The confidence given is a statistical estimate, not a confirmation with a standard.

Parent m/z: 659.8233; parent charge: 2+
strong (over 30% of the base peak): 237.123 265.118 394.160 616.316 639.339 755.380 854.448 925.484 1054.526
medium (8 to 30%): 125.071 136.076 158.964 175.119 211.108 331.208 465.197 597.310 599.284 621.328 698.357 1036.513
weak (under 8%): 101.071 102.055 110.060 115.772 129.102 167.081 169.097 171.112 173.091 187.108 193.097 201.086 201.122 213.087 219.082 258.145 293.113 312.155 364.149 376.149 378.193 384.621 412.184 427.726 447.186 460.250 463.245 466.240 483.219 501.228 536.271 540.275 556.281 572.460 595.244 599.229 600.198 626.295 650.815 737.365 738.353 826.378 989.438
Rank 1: TYEAVGTHEGVR (prob. 0.99)
Calculated mass: 1317.6313 Da
Precursor mass error: +0.5 ppm
Explained intensity: 70%
Bond coverage: 9 of 11
From protein: Putative glycosyltransferase family 2 (NVIE_011320, A0A060HIL1)
Observed mass: 1317.632 Da
Peak assignments:
y1 175.119
y3 331.208
y4 460.250
y5 597.310
y6 698.357
y7 755.380
y7(2+) 378.193
y8 854.448
y8(2+) 427.726
y9 925.484
y9(2+) 463.245
y10 1054.526
b2 265.118
b3 394.160
b4 465.197
y7-H2O 737.365
y7-NH3 738.353
y10-H2O 1036.513
b3-H2O 376.149
b4-H2O 447.186
a2 237.123
p-H2O(2+) 650.815
AV internal 171.112
EA-CO internal 173.091
EA internal 201.086
VGT internal 258.145
YE internal 293.113
YEA internal 364.149
imm. E 102.055
imm. Y 136.076

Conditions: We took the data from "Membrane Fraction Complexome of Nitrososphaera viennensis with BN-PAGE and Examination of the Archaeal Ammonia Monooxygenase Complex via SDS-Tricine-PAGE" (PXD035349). The sample is from Nitrososphaera viennensis EN76. Experimental condition: strain: EN76; material: membrane fraction; medium: freshwater medium with ammonium chloride and pyruvate; setting: continuous bioreactor culture; extract: n-dodecyl-beta-D-maltoside solubilised membrane proteins, gel bands. For digestion, trypsin was used. Measurements were performed with Q Exactive HF as the instrument. Multiply charged fragments may be listed at their singly charged m/z, since the data were charge-deconvoluted.